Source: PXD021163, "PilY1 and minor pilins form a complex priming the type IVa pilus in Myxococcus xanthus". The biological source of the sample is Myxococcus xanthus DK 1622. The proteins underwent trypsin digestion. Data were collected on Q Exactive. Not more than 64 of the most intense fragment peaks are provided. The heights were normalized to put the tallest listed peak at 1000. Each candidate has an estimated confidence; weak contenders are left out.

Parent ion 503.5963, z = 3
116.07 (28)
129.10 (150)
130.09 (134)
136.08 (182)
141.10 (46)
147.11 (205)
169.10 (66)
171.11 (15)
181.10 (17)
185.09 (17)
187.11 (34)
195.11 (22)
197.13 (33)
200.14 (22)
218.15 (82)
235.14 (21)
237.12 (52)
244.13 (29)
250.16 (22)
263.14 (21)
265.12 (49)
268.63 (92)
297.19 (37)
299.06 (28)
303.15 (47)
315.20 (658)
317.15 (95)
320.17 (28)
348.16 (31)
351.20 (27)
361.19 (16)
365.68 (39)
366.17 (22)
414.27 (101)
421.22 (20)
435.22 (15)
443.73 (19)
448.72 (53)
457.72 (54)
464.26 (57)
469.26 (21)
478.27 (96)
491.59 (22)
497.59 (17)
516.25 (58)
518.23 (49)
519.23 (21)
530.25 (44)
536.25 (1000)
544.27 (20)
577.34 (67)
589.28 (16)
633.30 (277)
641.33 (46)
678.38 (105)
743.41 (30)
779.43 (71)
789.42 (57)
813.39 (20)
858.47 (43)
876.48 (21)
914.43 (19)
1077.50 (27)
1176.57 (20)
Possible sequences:
#1 YRTDPPTTYVPAK, confident, 99%
Mods: none; Elemental formula: C69H105N17O21; Error: -0.0 ppm; Species: Myxococcus xanthus; Residues the ladder does not order: Y1-R2
Marked peaks: 536.25 b4 | 315.20 y3 | 633.30 b5 | 147.11 y1 | 136.08 immonium Y | 129.10 y1-H2O | 130.09 y1-NH3 | 678.38 y6 | 414.27 y4 | 478.27 y9-H2O++ | 317.15 b5++ | 268.63 b4++ | 218.15 y2 | 779.43 y7 | 577.34 y5 | 169.10 PA internal | 457.72 b8-H2O++ | 237.12 TY-CO internal | 265.12 TY internal | 518.23 b4-H2O | 303.15 b2-NH3 | 141.10 PA-CO internal | 858.47 y8-H2O | 365.68 b6++ | 297.19 y3-H2O | 197.13 VP internal | 348.16 TTY-H2O internal | 320.17 b2 | 1077.50 b9-H2O | 195.11 PP internal | 200.14 y2-H2O | 366.17 TTY internal | 235.14 YV-CO internal | 263.14 YV internal | 876.48 y8 | 813.39 b7-H2O | 1176.57 b10-H2O | 421.22 b3 | 914.43 b8-H2O | 497.59 precursor-H2O+++ | 589.28 b10-NH3++